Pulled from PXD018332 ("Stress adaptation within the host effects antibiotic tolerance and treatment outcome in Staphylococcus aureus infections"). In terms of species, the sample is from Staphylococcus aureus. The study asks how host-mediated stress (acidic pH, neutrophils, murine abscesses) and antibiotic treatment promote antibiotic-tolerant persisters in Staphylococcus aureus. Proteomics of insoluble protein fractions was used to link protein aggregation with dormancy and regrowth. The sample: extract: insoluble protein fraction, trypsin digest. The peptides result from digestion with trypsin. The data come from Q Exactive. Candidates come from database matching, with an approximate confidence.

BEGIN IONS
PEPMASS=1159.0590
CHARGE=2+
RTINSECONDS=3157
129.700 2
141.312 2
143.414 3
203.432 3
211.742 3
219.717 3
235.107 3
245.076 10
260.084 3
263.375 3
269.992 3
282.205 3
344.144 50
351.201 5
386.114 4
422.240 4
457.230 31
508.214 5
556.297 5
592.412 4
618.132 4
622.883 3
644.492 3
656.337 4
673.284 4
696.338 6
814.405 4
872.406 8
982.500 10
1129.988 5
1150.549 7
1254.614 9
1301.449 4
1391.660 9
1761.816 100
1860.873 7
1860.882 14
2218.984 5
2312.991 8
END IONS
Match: DEVIVPDSAHGTNPASASFAGFK
Reliability: very high, 99%
Next best: n/a
PTMs: none
Bond coverage: 11 of 22
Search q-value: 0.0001
Protein: Probable glycine dehydrogenase (decarboxylating) subunit 2 (gcvPB, P64219)
Residues: 164-186
Taxon: Staphylococcus aureus
Precursor neutral mass: 2316.103 Da
Order taken from the database: D1-E2, P6-A9, G11-N13, P14-A15, S16-A17, S18-F19, G21-K23
Peak annotations: internal SF (235.107), b2 (245.076), b3 (344.144), y3 (351.201), y4 (422.240), b4 (457.230), internal PDSAH (508.214), b5 (556.297), y6 (656.337), y14++ (696.338), y8 (814.405), y18-H2O++ (872.406), y10 (982.500), prec-NH3++ (1150.549), y13 (1254.614), y14 (1391.660), y18 (1761.816), y19 (1860.882)